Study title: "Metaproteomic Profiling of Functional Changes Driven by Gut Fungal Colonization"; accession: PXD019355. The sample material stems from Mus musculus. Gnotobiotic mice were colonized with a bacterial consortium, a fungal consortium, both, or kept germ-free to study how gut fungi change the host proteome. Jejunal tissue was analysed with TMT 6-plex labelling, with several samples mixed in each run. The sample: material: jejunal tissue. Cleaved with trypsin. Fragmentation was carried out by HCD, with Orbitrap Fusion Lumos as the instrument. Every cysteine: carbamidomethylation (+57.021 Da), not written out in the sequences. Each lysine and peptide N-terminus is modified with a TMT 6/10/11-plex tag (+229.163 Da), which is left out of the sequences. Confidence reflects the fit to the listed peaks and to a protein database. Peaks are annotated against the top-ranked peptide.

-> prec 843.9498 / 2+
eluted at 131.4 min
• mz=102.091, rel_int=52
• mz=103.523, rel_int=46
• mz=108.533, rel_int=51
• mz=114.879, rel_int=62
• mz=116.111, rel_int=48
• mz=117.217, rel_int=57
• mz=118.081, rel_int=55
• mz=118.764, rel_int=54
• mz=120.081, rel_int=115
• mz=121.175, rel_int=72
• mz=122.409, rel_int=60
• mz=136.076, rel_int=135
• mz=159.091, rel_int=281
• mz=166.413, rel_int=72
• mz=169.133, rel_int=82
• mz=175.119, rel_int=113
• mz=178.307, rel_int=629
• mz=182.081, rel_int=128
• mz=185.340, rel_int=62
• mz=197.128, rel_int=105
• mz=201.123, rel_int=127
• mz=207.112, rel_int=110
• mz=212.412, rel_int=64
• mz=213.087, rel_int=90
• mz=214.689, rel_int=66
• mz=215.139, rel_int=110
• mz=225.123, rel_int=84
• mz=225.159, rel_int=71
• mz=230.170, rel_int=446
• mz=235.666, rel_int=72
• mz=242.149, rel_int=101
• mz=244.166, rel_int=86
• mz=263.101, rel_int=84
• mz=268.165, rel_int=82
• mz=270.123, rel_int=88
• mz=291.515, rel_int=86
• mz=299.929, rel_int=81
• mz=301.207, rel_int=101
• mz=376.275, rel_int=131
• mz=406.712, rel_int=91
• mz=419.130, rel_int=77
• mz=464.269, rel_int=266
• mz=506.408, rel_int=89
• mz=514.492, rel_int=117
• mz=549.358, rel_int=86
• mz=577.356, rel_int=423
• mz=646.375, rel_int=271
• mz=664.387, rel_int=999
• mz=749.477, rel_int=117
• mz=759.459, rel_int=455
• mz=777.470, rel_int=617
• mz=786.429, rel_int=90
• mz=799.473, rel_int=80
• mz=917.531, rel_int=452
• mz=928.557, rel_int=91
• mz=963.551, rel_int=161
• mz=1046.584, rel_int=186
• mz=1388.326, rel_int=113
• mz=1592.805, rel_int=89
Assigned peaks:
182.081	y1 +Y
301.207	b1 +A
464.269	b2 +Y
577.356	b3 +L
664.387	b4 +S
777.470	b5 +I
963.551	b6 +W
646.375	b4-H2O
759.459	b5-H2O
1046.584	b7-H2O
549.358	a3
749.477	a5
201.123	int LS
242.149	int LQ
136.076	imm. Y
159.091	imm. W
230.170	cleaved tag
Candidate sequences:
- AYLSIWTELQAY (99%)
Formula: C78[13C]4H120N15[15N]O22
Calculated mass: 1685.8868 Da
Precursor error: -1.0 ppm
Cleavages seen: 7 of 11
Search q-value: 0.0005
Protein match: Adenylyl cyclase-associated protein 1 (Cap1, P40124)
Location: 184-195
Taxon: Mus musculus
Neutral mass: 1685.885 Da
Cleavage: one end was not made by the enzyme
Stretches of unproven order: T7-A11